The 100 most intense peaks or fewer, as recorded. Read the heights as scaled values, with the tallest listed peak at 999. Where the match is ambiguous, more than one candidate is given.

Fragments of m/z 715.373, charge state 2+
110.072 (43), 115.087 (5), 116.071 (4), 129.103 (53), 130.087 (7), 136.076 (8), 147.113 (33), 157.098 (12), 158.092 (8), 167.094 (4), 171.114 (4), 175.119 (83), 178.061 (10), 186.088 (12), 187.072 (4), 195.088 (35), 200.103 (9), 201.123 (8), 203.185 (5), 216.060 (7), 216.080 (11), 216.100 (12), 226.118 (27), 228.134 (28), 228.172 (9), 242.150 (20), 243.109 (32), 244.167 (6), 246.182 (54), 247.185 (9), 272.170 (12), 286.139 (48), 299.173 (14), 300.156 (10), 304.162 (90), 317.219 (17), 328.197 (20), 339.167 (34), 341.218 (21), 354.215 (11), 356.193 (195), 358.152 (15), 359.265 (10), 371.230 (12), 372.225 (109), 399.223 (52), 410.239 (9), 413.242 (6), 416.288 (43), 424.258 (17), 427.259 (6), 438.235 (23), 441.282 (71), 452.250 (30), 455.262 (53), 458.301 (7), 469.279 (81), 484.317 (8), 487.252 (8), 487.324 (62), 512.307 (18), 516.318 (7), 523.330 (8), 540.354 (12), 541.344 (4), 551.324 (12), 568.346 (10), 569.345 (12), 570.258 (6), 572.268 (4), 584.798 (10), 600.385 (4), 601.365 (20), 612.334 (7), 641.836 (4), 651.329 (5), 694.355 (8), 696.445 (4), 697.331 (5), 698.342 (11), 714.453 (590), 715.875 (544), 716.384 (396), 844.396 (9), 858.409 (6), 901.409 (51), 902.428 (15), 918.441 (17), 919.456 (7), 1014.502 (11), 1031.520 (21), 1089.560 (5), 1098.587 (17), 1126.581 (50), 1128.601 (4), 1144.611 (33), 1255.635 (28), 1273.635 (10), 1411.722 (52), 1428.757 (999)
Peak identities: 129.10 (a2), 157.10 (b2), 158.09 (y1-NH3), 175.12 (y1), 228.13 (int(IGG)), 286.14 (b3), 300.16 (int(GEL)), 304.16 (y2), 341.22 (int(LIGG)), 371.23 (a4), 399.22 (b4), 413.24 (int(GELI)), 512.31 (b5), 551.32 (b6-H2O), 572.27 (y4-NH3), 844.40 (y7-NH3), 901.41 (y8-NH3), 918.44 (y8), 1014.50 (y9-NH3), 1031.52 (y9), 1098.59 (a11), 1126.58 (b11), 1144.61 (y10), 1255.64 (b12), 1273.64 (y11)
Leading candidate: VGELIGGSQREER, 99%
Monoisotopic mass: 1428.7321 Da
Matched intensity: 15%
Bonds covered: 6 of 12

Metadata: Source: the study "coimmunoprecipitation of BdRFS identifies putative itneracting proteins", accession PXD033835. Sample: Brachypodium distachyon. The sample: material: leaf; health: healthy; extract: co-immunoprecipitation eluate, in-gel trypsin digest. Digest: trypsin. Note that the instrument was Q Exactive HF. Processing: isotope clusters collapsed and converted to charge 1; other peaks left as measured.